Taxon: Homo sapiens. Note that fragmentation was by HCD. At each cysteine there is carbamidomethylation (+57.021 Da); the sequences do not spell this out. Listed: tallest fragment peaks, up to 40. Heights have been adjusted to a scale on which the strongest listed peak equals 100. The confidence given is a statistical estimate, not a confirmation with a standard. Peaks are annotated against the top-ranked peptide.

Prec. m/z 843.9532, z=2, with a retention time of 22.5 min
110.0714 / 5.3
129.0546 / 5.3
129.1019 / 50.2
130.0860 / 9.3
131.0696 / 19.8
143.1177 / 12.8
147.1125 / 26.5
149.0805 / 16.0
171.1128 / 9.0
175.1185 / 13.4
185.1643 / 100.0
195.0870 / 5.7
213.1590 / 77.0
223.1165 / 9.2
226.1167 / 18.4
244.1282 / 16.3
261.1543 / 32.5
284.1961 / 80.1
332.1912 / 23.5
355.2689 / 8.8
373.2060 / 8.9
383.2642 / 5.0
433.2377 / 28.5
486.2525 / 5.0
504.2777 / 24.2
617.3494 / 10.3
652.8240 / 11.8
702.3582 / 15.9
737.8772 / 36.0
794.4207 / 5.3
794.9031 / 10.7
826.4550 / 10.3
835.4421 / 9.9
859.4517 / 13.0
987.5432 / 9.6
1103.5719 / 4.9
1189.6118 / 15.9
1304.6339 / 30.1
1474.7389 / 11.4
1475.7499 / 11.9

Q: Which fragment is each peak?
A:
m/z 147.1125: y1 +K
m/z 261.1543: y2 +N
m/z 332.1912: y3 +A
m/z 433.2377: y4 +T
m/z 504.2777: y5 +A
m/z 859.4517: y8 +NQL
m/z 987.5432: y9 +K
m/z 1189.6118: y11 +SD
m/z 1304.6339: y12 +D
m/z 652.8240: y12²⁺
m/z 702.3582: y13²⁺ +V
m/z 1474.7389: y14 +A
m/z 737.8772: y14²⁺
m/z 794.4207: y15²⁺ +I
m/z 213.1590: b2 +VI
m/z 284.1961: b3 +A
m/z 383.2642: b4 +V
m/z 129.1019: y1-H2O
m/z 130.0860: y1-NH3
m/z 244.1282: y2-NH3
m/z 185.1643: a2
m/z 355.2689: a4
m/z 835.4421: prec-NH3²⁺
m/z 143.1177: internal-AV-CO
m/z 171.1128: internal-AV
m/z 1475.7499: y14 M+1

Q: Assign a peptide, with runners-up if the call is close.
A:
1) VIAVDSDKNQLATANK, confident, 99%

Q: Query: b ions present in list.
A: b2, b3 and b4.

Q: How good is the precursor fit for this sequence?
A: With a calculated m/z of 843.9547, the error comes to -1.8 ppm.